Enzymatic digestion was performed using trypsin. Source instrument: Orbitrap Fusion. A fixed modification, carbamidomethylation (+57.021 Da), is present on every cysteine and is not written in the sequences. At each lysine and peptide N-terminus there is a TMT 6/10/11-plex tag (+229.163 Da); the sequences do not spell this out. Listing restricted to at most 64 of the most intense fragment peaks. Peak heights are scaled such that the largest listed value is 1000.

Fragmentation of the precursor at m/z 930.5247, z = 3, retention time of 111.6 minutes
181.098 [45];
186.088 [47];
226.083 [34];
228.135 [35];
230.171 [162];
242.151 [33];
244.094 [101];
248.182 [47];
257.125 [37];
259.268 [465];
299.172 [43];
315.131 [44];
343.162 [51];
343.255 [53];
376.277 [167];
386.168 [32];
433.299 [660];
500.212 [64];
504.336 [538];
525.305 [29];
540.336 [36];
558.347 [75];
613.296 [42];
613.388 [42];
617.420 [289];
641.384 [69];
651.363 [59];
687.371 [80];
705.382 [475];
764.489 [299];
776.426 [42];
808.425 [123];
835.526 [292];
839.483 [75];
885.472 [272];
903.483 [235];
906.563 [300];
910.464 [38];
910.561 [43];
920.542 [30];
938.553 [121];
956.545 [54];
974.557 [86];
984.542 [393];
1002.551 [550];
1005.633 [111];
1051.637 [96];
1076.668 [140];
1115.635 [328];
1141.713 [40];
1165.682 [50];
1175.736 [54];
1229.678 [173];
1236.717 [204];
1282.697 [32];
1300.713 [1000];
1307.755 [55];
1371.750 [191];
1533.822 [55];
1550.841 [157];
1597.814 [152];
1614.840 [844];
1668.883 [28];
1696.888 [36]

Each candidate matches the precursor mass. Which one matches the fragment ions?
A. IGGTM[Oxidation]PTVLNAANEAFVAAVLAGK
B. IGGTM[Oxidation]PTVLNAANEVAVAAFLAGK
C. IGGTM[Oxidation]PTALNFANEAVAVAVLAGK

Candidate B. Matching b and y ions: 15 for A, 20 for B and 9 for C.

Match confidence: secure
Marked peaks: 1300.713: b11+, 1614.840: b14+, 433.299: y2+, 1002.551: b8+, 504.336: y3+, 705.382: b5+, 984.542: b8-H2O+, 1115.635: b9+, 906.563: y7+, 764.489: y5+, 835.526: y6+, 617.420: y4+, 885.472: b7-H2O+, 903.483: b7+, 1236.717: b11-CH4SO+, 1371.750: b12+, 1229.678: b10+, 376.277: y1+, 230.171: intact tag, 1550.841: b14-CH4SO+, 1597.814: b14-NH3+, 1076.668: y9+, 938.553: b8-CH4SO+, 1005.633: y8+, 244.094: internal NE, 1051.637: b9-CH4SO+, 974.557: a8+, 687.371: b5-H2O+, 558.347: b4+, 839.483: b7-CH4SO+, 641.384: b5-CH4SO+, 1307.755: b12-CH4SO+, 1175.736: y10+, 343.255: b1+, 343.162: internal NEV, 1165.682: b10-CH4SO+, 186.088: internal NA, 315.131: internal ANE, 299.172: internal LNA, 257.125: internal NAA, 540.336: b4-H2O+, 1696.888: b15-NH3+, 228.135: internal LN, 226.083: internal NE-H2O, 242.151: internal AVA, 386.168: internal AANE, 1282.697: b11-H2O+, 525.305: internal PTVLN